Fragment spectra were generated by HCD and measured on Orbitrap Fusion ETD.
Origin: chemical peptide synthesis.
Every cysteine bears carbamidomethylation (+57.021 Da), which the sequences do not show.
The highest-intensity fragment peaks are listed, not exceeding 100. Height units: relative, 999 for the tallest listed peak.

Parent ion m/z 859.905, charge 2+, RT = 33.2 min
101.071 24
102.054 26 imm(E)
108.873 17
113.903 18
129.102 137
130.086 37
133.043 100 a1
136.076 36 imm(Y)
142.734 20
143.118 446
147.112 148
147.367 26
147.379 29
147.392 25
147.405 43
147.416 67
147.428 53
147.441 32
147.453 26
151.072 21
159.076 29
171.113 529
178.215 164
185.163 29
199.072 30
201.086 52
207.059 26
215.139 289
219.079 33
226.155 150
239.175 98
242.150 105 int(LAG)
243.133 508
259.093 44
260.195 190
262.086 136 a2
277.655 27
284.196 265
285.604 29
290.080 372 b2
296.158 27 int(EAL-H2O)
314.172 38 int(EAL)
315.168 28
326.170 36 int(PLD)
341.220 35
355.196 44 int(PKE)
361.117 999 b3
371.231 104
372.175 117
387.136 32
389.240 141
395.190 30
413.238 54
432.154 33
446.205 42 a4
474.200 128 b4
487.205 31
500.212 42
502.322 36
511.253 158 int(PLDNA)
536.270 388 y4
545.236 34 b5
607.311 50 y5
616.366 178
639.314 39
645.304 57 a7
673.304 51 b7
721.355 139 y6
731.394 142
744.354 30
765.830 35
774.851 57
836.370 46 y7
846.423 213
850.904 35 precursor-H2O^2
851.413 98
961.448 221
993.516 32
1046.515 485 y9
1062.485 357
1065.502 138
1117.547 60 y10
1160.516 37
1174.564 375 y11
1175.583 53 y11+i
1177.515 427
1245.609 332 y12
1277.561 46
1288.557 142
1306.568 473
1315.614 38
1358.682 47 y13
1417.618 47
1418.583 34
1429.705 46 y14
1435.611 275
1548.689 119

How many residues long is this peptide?
It has 16 residues.

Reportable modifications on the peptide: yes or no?
No modification to report.

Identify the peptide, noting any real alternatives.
{"CEALAGAPLDNAPKEY": "near certain, 99%"}

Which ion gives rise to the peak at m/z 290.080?
Identity of m/z 290.080: b2 - the first 2 residues (CE), charge 1+.

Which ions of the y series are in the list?
y4, y5, y6, y7, y9, y10, y11, y12, y13 and y14.